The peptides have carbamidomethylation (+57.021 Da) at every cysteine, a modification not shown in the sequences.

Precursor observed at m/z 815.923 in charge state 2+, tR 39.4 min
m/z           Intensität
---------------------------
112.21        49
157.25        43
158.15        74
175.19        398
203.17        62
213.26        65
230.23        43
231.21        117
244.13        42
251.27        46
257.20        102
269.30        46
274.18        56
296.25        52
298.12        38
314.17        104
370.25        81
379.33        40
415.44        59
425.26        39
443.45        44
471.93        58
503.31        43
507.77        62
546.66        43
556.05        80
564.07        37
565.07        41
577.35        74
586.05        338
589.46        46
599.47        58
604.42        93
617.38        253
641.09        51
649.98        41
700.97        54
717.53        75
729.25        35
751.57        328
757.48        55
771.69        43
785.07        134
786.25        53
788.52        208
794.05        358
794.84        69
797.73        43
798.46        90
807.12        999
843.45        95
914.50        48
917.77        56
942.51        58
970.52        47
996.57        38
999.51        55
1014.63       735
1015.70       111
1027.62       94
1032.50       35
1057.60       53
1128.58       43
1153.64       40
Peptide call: ETTERPEAITAGTVR - 99%
PTMs: none
Chemical formula: C67H115N21O26
Matched intensity: 68%
Backbone bonds with an ion: 10 of 14
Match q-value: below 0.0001
Order not fixed by the main ion series: T3-E4, P6-E7, A11-T13
Identified fragments: [(157.25, "y1-H2O"), (158.15, "y1-NH3"), (175.19, "y1"), (203.17, "a2"), (213.26, "b2-H2O"), (231.21, "b2"), (257.20, "y2-NH3"), (274.18, "y2"), (314.17, "b3-H2O"), (503.31, "y5"), (586.05, "y11 2+"), (589.46, "a5"), (599.47, "b5-H2O"), (604.42, "y6"), (617.38, "b5"), (700.97, "y13 2+"), (717.53, "y7"), (751.57, "y14 2+"), (788.52, "y8"), (807.12, "precursor-H2O 2+"), (843.45, "b7"), (914.50, "b8"), (996.57, "y10-H2O"), (1014.63, "y10"), (1015.70, "y10 isotope"), (1027.62, "b9"), (1128.58, "b10"), (1153.64, "y11-NH3")]

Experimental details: Taxon: Salmonella phage SPN3US. Protein digestion was performed with trypsin. Instrument of acquisition: Orbitrap Fusion Lumos. Fragments were measured at unit resolution, so match them within 0.5 m/z.